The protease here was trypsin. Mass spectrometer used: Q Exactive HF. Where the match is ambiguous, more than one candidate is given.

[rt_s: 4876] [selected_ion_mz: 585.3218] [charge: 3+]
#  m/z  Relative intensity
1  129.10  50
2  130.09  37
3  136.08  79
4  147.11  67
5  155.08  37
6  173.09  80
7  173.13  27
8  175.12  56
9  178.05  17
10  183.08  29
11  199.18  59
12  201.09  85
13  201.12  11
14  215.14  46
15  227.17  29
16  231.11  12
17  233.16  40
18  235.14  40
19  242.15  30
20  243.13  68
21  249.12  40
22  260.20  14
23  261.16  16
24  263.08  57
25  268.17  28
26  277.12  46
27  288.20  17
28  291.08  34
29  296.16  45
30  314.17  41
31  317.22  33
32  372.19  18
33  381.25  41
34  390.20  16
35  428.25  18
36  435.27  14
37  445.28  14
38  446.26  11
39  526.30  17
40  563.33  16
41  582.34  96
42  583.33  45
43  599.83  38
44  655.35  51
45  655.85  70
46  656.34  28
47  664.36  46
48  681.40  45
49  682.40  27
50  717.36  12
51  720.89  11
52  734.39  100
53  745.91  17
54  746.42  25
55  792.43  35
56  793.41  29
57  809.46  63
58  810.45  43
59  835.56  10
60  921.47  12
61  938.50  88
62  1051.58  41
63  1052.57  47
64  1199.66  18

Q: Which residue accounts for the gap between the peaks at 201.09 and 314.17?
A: The two peaks differ by 113.08; this matches leucine or isoleucine (L/I), residue mass 113.08.

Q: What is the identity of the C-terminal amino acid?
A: Lysine (K).

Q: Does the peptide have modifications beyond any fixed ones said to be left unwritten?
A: Yes, it bears deamidation on Q5.

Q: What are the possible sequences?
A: EALIQ(deam)FLEQVHQGIK 0.98

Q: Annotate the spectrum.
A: 129.10 -> y1-H2O; 130.09 -> y1-NH3; 147.11 -> y1; 173.09 -> a2; 183.08 -> b2-H2O; 199.18 -> int LI-CO; 201.09 -> b2; 215.14 -> int IQ(deam)-CO; 227.17 -> int LI; 233.16 -> int FL-CO; 243.13 -> int IQ(deam); 249.12 -> int Q(deam)F-CO; 260.20 -> y2; 261.16 -> int FL; 277.12 -> int Q(deam)F; 296.16 -> b3-H2O; 314.17 -> b3; 317.22 -> y3; 390.20 -> int IQ(deam)F; 428.25 -> y4-NH3; 445.28 -> y4; 526.30 -> y9++; 582.34 -> y5; 599.83 -> y10++; 655.35 -> b11++; 655.85 -> y11-NH3++; 664.36 -> y11++; 681.40 -> y6; 720.89 -> y12++; 792.43 -> y7-NH3; 809.46 -> y7; 921.47 -> y8-NH3; 938.50 -> y8; 1051.58 -> y9

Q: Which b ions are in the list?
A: b2, b3 and b11.

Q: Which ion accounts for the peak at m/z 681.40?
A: The peak at m/z 681.40 belongs to y6, i.e. the last 6 residues (VHQGIK), charge 1+.